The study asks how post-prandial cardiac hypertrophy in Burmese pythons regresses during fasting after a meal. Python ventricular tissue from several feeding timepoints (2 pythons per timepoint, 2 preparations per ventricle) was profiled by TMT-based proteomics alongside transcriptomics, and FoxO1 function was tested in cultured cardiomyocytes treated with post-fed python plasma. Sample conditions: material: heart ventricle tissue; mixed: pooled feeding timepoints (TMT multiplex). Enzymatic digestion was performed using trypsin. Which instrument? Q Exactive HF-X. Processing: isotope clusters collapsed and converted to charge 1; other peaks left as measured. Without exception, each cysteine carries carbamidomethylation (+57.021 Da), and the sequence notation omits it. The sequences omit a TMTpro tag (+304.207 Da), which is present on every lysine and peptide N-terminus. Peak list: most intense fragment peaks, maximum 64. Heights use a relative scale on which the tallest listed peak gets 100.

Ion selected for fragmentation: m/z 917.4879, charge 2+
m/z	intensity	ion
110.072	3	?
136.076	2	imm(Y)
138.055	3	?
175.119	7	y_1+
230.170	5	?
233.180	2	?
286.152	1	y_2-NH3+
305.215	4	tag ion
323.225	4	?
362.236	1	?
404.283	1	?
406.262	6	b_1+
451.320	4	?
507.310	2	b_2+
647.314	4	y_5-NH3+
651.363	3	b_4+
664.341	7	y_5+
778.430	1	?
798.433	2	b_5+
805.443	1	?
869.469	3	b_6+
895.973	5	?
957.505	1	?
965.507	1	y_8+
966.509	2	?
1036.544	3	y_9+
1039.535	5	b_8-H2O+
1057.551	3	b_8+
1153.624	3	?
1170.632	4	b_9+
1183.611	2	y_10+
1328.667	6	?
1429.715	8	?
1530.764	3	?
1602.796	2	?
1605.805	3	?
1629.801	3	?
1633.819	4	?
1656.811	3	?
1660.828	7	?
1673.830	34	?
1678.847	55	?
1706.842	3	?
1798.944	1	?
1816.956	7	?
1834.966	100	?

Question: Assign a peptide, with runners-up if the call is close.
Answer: TTGSFASTLPTYQR (very strong, 99%)

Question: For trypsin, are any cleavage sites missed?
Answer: No.